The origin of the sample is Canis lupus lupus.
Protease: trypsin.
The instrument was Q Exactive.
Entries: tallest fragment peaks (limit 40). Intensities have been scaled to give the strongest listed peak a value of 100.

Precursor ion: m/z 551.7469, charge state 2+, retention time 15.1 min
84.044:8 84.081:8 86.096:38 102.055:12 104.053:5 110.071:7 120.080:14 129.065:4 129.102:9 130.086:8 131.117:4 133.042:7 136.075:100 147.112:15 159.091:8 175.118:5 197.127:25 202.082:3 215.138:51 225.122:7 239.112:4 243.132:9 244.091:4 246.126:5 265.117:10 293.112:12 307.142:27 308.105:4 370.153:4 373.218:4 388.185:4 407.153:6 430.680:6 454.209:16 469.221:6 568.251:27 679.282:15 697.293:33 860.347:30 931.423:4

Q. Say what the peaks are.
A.
y_1+ +K	147.112
y_2+ +C[Carbamidomethyl]	307.142
y_3+ +F	454.209
y_4+ +N	568.251
y_5+ +E	697.293
y_6+ +Y	860.347
y_6++	430.680
b_2+ +EL	243.132
y_1-H2O+	129.102
y_1-NH3+	130.086
y_5-H2O+	679.282
b_2-H2O+	225.122
b_3-H2O+	388.185
a_1+	102.055
a_2+	215.138
internal-EN	244.091
internal-YE-CO	265.117
internal-YE	293.112
internal-FC[Carbamidomethyl]	308.105
internal-YEN	407.153
imm E-H2O	84.044
imm K-NH3	84.081
imm L/I	86.096
imm F	120.080
imm C(cam)	133.042
imm Y	136.075

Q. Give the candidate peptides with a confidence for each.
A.
1. ELYENFC[Carbamidomethyl]K | very strong

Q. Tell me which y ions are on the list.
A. y1, y2, y3, y4, y5 and y6.

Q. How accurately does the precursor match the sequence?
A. Calculated m/z 551.7473 implies an error of -0.8 ppm.